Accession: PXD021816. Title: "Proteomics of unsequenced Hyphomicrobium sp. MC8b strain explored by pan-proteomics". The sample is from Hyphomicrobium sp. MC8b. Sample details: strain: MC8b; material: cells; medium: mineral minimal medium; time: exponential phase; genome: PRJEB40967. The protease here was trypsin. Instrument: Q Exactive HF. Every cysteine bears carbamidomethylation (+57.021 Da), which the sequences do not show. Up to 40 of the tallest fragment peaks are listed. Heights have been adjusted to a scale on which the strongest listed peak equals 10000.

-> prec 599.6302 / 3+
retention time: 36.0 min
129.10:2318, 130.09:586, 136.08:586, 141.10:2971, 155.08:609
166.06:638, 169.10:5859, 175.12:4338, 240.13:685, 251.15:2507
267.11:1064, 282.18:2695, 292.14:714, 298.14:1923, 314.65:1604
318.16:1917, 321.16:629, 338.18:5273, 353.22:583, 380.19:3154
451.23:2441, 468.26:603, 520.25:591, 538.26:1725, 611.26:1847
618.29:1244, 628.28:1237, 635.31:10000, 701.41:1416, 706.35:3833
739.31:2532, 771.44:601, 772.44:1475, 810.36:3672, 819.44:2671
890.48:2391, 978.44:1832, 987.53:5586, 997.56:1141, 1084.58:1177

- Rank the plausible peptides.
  {"IHEACQAPALAPAEYR": "confident, 99%"}

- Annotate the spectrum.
  y1 +R at 175.12 | y2 +Y at 338.18 | y4 +AE at 538.26 | y5 +P at 635.31 | y5(2+) at 318.16 | y6 +A at 706.35 | y7 +L at 819.44 | y8 +A at 890.48 | y9 +P at 987.53 | b2 +IH at 251.15 | b3 +E at 380.19 | b4 +A at 451.23 | b5 +C at 611.26 | b6 +Q at 739.31 | b7 +A at 810.36 | b9 +PA at 978.44 | y2-NH3 at 321.16 | y4-H2O at 520.25 | y5-NH3 at 618.29 | internal-AP-CO at 141.10 | internal-AP at 169.10 | internal-APA at 240.13 | internal-HE at 267.11 | internal-PAL at 282.18 | internal-PAE at 298.14 | internal-APAL at 353.22 | imm. Y at 136.08

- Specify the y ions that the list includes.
  y1, y2, y4, y5, y6, y7, y8 and y9.

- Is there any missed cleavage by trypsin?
  No missed sites.

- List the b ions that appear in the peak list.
  b2, b3, b4, b5, b6, b7 and b9.

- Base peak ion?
  At m/z 635.31 the ion is y5, which denotes the last 5 residues (PAEYR), charge 1+.